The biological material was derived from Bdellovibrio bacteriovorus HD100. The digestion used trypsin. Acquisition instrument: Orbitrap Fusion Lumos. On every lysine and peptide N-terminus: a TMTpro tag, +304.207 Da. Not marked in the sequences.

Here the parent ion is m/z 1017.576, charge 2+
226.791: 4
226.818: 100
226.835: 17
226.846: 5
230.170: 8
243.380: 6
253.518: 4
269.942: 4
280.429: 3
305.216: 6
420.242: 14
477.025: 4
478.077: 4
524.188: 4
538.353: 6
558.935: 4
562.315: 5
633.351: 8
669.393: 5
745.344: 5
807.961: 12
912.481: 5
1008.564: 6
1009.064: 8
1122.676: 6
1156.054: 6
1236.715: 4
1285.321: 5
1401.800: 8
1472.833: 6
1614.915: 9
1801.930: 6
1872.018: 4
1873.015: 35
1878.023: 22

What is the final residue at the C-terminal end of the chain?
The residue is lysine (K).

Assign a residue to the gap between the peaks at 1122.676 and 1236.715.
It works out to 114.039, which fits asparagine (N) (residue mass 114.043).

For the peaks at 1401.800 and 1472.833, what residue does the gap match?
Delta = 71.033; match: alanine (A) (residue mass 71.037).

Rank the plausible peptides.
DAAAGKNEMSK, confident, 99%

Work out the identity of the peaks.
305.216 [whole tag] | 420.242 [b1] | 538.353 [y2] | 562.315 [b3] | 633.351 [b4] | 669.393 [y3] | 807.961 [y10^2+] | 912.481 [y5] | 1008.564 [p-18^2+] | 1009.064 [p-17^2+] | 1122.676 [b6] | 1236.715 [b7] | 1401.800 [y7] | 1472.833 [y8] | 1614.915 [y10]